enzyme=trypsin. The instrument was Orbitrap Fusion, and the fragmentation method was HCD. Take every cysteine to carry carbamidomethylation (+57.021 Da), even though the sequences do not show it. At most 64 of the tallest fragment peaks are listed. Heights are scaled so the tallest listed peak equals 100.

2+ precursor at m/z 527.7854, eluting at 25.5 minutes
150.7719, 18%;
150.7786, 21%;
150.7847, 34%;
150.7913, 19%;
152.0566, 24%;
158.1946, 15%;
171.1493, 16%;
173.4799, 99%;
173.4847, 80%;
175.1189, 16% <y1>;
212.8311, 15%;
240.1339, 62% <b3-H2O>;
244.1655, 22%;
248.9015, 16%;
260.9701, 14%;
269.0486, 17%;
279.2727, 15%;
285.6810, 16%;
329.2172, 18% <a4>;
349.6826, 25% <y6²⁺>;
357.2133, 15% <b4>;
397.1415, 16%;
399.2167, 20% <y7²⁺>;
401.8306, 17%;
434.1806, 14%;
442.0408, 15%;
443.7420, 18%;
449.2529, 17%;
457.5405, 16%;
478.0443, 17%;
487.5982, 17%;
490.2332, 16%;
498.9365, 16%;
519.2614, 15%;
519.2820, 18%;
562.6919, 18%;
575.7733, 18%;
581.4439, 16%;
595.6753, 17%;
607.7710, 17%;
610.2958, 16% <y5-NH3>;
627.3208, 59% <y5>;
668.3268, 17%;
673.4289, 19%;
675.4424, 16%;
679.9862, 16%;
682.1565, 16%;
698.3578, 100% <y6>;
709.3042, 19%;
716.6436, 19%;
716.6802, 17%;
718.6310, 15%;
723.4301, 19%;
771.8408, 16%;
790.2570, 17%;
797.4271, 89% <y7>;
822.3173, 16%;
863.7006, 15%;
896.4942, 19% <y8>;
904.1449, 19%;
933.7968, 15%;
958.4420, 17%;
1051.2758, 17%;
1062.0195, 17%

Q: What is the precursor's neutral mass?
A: Subtract 1.00728 from the m/z and multiply the result by 2: 1053.556 Da.

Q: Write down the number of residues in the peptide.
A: 10 residues in total.

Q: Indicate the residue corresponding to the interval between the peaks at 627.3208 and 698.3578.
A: Delta = 71.0370; match: alanine (A) (residue mass 71.0371).

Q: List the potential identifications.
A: GTVVAVTHDR
Probability: 0.99
Not ruled out: none